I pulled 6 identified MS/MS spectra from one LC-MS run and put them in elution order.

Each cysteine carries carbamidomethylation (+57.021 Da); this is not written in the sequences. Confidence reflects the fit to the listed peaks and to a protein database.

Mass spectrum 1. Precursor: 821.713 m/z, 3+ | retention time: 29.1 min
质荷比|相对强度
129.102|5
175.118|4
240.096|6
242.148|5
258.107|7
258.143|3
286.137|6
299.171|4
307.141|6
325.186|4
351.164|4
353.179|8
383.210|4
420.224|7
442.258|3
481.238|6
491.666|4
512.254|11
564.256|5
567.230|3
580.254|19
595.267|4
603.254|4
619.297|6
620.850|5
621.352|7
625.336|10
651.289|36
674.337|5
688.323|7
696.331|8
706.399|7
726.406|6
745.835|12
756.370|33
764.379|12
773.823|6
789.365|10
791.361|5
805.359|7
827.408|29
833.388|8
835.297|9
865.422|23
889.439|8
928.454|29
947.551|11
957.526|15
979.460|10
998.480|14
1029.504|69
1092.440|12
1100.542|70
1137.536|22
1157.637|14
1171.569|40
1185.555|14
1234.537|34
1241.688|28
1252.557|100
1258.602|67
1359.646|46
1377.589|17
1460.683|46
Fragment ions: 175.118 -> y1; 240.096 -> b2-H2O; 242.148 -> internal-QL; 258.107 -> b2; 353.179 -> b3-H2O; 383.210 -> y3; 481.238 -> b4-H2O; 512.254 -> y4; 625.336 -> y5; 756.370 -> y6; 827.408 -> y7; 928.454 -> y8; 1029.504 -> y9; 1100.542 -> y10; 1171.569 -> y11; 1258.602 -> y12; 1359.646 -> y13; 1460.683 -> y14
Candidate sequences:
1. EQLQMDQETTSAATTAMIEAHR with an M+1 precursor: good
Share of listed intensity explained: 47%
Bond coverage: 14 of 21

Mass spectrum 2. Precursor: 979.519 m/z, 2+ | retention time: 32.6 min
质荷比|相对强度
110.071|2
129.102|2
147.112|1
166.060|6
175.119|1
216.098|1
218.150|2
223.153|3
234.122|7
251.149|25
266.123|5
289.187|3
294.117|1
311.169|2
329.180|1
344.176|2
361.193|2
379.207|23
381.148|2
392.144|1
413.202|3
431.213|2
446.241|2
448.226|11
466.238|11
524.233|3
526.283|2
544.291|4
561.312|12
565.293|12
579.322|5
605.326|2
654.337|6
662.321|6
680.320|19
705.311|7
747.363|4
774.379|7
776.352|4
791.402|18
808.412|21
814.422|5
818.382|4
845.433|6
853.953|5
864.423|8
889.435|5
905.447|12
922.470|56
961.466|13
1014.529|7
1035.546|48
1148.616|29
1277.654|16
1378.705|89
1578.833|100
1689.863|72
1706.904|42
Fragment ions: 110.071 -> Imm-H; 129.102 -> y1-H2O; 147.112 -> y1; 216.098 -> internal-QS; 218.150 -> y2; 223.153 -> a2; 251.149 -> b2; 266.123 -> internal-HQ; 289.187 -> y3; 311.169 -> internal-QSI-H2O; 329.180 -> internal-QSI; 361.193 -> b3-H2O; 379.207 -> b3; 392.144 -> internal-DFE; 431.213 -> internal-SITE; 448.226 -> b4-H2O; 466.238 -> b4; 561.312 -> b5-H2O; 565.293 -> y5; 579.322 -> b5; 662.321 -> y6-H2O; 680.320 -> y6; 791.402 -> b7-H2O; 808.412 -> y7; 845.433 -> y15-NH3++; 853.953 -> y15++; 905.447 -> y8-NH3; 922.470 -> y8; 1035.546 -> y9; 1148.616 -> y10; 1277.654 -> y11; 1378.705 -> y12; 1578.833 -> y14; 1689.863 -> y15-NH3; 1706.904 -> y15
Candidate sequences:
1. IHQSITEILNKDFEAAK with an M+1 precursor: firm
Share of listed intensity explained: 87%
Bond coverage: 14 of 16

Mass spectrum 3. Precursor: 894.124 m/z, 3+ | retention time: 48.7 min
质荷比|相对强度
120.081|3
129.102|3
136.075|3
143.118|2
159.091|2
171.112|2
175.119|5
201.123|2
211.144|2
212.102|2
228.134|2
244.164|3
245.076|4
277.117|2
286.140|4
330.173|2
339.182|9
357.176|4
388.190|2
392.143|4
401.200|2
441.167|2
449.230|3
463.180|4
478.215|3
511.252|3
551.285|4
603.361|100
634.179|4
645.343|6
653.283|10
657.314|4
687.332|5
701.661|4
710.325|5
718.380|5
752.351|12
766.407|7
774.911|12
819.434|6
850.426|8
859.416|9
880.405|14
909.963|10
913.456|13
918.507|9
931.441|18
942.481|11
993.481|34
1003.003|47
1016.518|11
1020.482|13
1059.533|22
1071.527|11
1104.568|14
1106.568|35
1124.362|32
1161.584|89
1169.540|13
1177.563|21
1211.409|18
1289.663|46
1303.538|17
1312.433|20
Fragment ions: 120.081 -> Imm-F; 143.118 -> a2; 171.112 -> b2; 175.119 -> y1; 201.123 -> internal-IS; 245.076 -> internal-DE; 277.117 -> internal-EF; 286.140 -> b3; 392.143 -> internal-DEF; 401.200 -> internal-TLDA; 463.180 -> internal-ADEF; 603.361 -> y5; 645.343 -> y12++; 657.314 -> b6-H2O; 718.380 -> y6; 819.434 -> y7; 850.426 -> y16-H2O++; 909.963 -> y17++; 918.507 -> y8; 1003.003 -> y19++; 1104.568 -> y10; 1161.584 -> y11
Candidate sequences:
1. VADEFISVTLDAEKGGEVTDPAIFR with an M+1 precursor: firm
Share of listed intensity explained: 42%
Bond coverage: 12 of 24

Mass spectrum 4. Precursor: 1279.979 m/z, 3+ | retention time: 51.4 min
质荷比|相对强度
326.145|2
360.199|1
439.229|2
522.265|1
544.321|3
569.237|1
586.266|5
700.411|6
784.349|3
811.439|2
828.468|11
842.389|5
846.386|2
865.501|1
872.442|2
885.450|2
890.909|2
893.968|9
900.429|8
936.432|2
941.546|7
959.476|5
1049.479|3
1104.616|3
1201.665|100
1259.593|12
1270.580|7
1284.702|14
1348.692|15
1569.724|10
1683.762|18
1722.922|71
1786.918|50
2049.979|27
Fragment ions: 326.145 -> internal-PNN; 360.199 -> y3; 439.229 -> internal-IPNN; 544.321 -> y5; 586.266 -> internal-PNNLM(+15.99); 700.411 -> y7; 811.439 -> y8-NH3; 828.468 -> y8; 842.389 -> b16++; 872.442 -> a8; 885.450 -> y16-NH3++; 890.909 -> b17++; 893.968 -> y16++; 900.429 -> b8; 941.546 -> y9; 1104.616 -> y10; 1201.665 -> y11; 1270.580 -> b12; 1284.702 -> y12-CH4SO; 1348.692 -> y12; 1569.724 -> b15; 1683.762 -> b16; 1722.922 -> y16-CH4SO; 1786.918 -> y16; 2049.979 -> b20
Candidate sequences:
1. YFNPIGAHPSGEIGENPVGIPNNLM(+15.99)PYIQGVALGQR with an M+2 precursor: good
Share of listed intensity explained: 93%
Bond coverage: 14 of 35

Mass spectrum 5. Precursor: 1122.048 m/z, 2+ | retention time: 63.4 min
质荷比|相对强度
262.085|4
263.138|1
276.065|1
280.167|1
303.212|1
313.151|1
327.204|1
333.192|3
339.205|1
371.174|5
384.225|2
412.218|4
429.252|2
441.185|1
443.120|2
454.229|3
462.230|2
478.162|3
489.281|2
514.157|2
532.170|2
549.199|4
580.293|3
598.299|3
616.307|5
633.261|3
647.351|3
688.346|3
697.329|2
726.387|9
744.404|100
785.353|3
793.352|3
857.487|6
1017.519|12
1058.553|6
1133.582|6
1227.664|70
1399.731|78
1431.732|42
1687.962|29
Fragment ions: 262.085 -> b2; 313.151 -> internal-PGTG; 333.192 -> y2; 371.174 -> internal-PLC; 412.218 -> internal-PGTGV; 478.162 -> b4; 489.281 -> y4; 532.170 -> b5-NH3; 549.199 -> b5; 598.299 -> internal-PGTGVW; 647.351 -> y6; 726.387 -> y7-H2O; 744.404 -> y7; 857.487 -> y8; 1017.519 -> y9; 1227.664 -> y11; 1431.732 -> y13
Candidate sequences:
1. NM(+15.99)TDAFLGFPLCIPGTGVWK with an M+3 precursor: firm
Share of listed intensity explained: 63%
Bond coverage: 11 of 19

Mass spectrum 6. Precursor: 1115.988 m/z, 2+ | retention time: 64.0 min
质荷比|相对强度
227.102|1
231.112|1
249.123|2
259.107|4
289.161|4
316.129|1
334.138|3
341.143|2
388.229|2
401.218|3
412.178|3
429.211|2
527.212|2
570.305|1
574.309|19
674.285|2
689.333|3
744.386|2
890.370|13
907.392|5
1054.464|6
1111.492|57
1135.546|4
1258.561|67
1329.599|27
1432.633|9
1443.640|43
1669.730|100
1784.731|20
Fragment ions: 227.102 -> internal-PE; 249.123 -> a2; 259.107 -> b2-H2O; 289.161 -> y3; 316.129 -> b3-H2O; 334.138 -> b3; 341.143 -> internal-PEN; 388.229 -> y4; 412.178 -> internal-PENA; 429.211 -> b4-H2O; 574.309 -> y5; 689.333 -> y6; 890.370 -> y7-NH3; 907.392 -> y7; 1054.464 -> y8; 1111.492 -> y9; 1258.561 -> y10; 1329.599 -> y11; 1443.640 -> y12; 1669.730 -> y14
Candidate sequences:
1. EFGIDPENAFGFW(+31.99)DWVGGR: good
Share of listed intensity explained: 89%
Bond coverage: 12 of 18

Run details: The analysed material came from Polytomella sp. SAG 198.80. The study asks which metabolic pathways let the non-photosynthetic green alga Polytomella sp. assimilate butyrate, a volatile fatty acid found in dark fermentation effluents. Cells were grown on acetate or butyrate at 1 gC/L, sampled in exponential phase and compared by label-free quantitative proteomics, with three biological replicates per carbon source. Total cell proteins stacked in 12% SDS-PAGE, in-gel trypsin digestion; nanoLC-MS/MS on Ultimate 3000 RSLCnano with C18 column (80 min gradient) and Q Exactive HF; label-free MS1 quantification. Recorded for this sample: strain: SAG 198.80; material: cells; medium: HAP medium with acetate (1 gC/L); time: exponential growth phase. Protein digestion was performed with trypsin. Analysis was carried out on Q Exactive HF.